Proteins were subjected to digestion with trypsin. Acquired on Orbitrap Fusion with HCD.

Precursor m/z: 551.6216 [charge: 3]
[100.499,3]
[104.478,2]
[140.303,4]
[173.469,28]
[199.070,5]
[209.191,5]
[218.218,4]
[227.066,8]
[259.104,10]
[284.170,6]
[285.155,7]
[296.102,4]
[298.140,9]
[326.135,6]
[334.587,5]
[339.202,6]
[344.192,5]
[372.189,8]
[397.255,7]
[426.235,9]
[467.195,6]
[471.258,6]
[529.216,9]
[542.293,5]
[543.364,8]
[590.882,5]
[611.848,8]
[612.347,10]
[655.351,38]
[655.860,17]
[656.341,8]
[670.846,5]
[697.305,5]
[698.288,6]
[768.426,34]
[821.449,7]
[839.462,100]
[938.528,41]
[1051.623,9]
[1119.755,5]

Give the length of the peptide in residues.
It contains 15 residues.

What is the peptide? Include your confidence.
{"EDVSGNLVALEELHK": "99%"}

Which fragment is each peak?
227.07 (b2-18); 259.10 (internal SGN); 284.17 (y2); 285.16 (internal GNL); 326.14 (b3-18); 372.19 (internal SGNL); 397.26 (y3); 611.85 (y11^2+); 612.35 (y11^2+ 13C); 655.35 (y5); 697.31 (b7-18); 698.29 (b7-17); 768.43 (y6); 821.45 (y7-18); 839.46 (y7); 938.53 (y8); 1051.62 (y9)

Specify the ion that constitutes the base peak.
m/z 839.462 is due to y7, that is, the last 7 residues (ALEELHK), charge 1+.